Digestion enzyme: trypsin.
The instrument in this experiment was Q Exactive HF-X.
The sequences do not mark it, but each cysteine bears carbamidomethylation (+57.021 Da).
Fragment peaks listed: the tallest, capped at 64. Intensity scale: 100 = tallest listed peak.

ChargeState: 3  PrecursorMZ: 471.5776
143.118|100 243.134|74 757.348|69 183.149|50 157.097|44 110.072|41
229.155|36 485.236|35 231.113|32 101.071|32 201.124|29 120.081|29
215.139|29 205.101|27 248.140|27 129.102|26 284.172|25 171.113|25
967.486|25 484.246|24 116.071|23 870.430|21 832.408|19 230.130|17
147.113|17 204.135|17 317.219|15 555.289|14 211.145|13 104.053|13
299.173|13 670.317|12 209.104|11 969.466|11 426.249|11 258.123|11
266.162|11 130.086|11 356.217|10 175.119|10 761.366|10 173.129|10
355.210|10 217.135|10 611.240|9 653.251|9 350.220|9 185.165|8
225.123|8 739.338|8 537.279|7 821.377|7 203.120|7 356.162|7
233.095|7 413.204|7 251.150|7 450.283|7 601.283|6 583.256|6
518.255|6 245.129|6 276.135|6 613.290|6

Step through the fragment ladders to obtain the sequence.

Precursor: m/z 471.5776; charge: 3+; neutral mass: 1411.711 Da.

y ions in order from the C-terminus, measured from water plus a proton (19.018):
y1 147.113: +128.095 = K
y2 284.172: +137.059 = H
y3 355.210: +71.038 = A
y4 426.249: +71.039 = A
y5 555.289: +129.040 = E
y6 670.317: +115.028 = D
y7 757.348: +87.031 = S
y8 870.430: +113.082 = L/I
y9 967.486: +97.056 = P
Final y -> MH+: 445.23 = an open gap

b-ion ladder, read starting at the N-terminus, from a single proton (1.007):
b2 171.113: +170.106 = a gap that may be A + V, or G + L/I (this step gives no order)
b3 299.173: +128.060 = Q

b 299.173 plus y 967.486 differs from the neutral mass plus two protons by 147.07 = F

These singly charged ions give only part of the sequence: {170.106}QFPLSDEAAHK. Mass does not tell L from I, so L stands for either.

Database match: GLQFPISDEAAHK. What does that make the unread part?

The gap of 170.106 is GL, calculated 170.106.
Peptide mass: 1411.710 Da (calculated).

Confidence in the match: very high
Identified fragments: 101.071 = Q immonium, 110.072 = H immonium, 120.081 = F immonium, 129.102 = y1-H2O, 130.086 = y1-NH3, 143.118 = a2, 147.113 = y1, 171.113 = b2, 266.162 = y2-H2O, 284.172 = y2, 299.173 = b3, 355.210 = y3, 413.204 = internal PISD, 426.249 = y4, 484.246 = y9 2+, 537.279 = y5-H2O, 555.289 = y5, 670.317 = y6, 739.338 = y7-H2O, 757.348 = y7, 870.430 = y8, 967.486 = y9, 969.466 = b9-H2O